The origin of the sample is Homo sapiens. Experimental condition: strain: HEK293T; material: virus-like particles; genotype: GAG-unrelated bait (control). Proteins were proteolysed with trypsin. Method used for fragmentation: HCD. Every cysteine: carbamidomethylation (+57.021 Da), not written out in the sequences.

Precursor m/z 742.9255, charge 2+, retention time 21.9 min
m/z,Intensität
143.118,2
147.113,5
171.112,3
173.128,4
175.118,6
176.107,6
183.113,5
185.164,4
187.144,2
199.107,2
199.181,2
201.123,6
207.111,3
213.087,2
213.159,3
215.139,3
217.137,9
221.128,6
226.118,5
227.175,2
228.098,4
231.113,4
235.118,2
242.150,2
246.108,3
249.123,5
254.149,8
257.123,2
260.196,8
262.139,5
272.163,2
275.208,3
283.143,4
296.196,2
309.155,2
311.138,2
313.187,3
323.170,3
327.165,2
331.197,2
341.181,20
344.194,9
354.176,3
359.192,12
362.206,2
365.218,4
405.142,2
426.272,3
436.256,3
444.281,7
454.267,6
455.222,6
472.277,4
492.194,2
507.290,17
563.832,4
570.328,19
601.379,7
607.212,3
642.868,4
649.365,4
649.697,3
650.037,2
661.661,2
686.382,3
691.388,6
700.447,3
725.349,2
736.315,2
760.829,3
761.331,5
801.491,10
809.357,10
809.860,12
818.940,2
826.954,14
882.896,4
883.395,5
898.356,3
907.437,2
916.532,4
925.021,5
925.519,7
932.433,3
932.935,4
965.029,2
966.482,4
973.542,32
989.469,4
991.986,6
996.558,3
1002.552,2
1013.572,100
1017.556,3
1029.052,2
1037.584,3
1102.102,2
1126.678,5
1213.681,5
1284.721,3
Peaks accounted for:
- y1 +R, 175.118
- y5, 601.379
- y6 +V, 700.447
- y7 +T, 801.491
- y8 +D, 916.532
- y9 +P, 1013.572
- y9 2+, 507.290
- y10 2+ +L, 563.832
- y11 +S, 1213.681
- y12 +A, 1284.721
- y12 2+, 642.868
- y13 2+ +S, 686.382
- b2 +LS, 201.123
- b3 +A, 272.163
- b4 +S, 359.192
- b5 +L, 472.277
- y9-NH3, 996.558
- b2-H2O, 183.113
- b3-H2O, 254.149
- b4-H2O, 341.181
- b5-H2O, 454.267
- a2, 173.128
- a4, 331.197
- a5, 444.281
- int. PD, 213.087
- int. SAS-H2O, 228.098
- int. QL, 242.150
- int. SAS, 246.108
Suggested sequence: LSASLPDTVGQLKR, 0.99
PTMs: none
Formula: C64H113N19O21
Calculated monoisotopic mass: 1483.8358 Da
Error: +0.4 ppm
Explained intensity: 44%
Backbone bonds with an ion: 10 of 13
Observed mass: 1483.836 Da
Stretches of unproven order: G10-K13